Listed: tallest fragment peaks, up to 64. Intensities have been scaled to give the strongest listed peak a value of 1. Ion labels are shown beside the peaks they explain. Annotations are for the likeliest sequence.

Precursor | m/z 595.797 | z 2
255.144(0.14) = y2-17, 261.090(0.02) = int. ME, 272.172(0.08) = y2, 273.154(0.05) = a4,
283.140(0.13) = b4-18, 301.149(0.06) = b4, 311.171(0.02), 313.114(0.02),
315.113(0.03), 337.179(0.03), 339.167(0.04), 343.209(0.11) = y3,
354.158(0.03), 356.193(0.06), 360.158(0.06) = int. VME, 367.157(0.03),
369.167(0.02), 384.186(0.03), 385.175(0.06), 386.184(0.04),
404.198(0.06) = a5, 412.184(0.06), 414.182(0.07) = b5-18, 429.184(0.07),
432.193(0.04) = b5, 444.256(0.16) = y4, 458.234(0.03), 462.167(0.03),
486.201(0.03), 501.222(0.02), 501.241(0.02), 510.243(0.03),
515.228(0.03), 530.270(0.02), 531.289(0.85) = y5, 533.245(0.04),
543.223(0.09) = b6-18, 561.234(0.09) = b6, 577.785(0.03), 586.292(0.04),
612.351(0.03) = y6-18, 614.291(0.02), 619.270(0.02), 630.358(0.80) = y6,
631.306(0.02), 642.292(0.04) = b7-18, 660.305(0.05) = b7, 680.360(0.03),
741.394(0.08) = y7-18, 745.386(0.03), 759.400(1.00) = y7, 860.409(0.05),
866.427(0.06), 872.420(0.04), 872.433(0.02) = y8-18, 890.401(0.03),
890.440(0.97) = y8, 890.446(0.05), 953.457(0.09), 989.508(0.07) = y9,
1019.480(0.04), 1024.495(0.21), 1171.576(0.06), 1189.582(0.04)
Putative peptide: GGSVMEVSTAPR (confidence 0.99)
Chemical formula: C48H83N15O18S | Calculated mass: 1189.5761 Da | Share of listed intensity explained: 75% | Cleavages seen: 8 of 11 | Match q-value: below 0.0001 | Taxon: Caulobacter vibrioides

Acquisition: The sample under study is from Caulobacter vibrioides NA1000. The sample: strain: NA1000; material: whole cells. Enzyme used for proteolysis: trypsin. Source instrument: timsTOF Pro.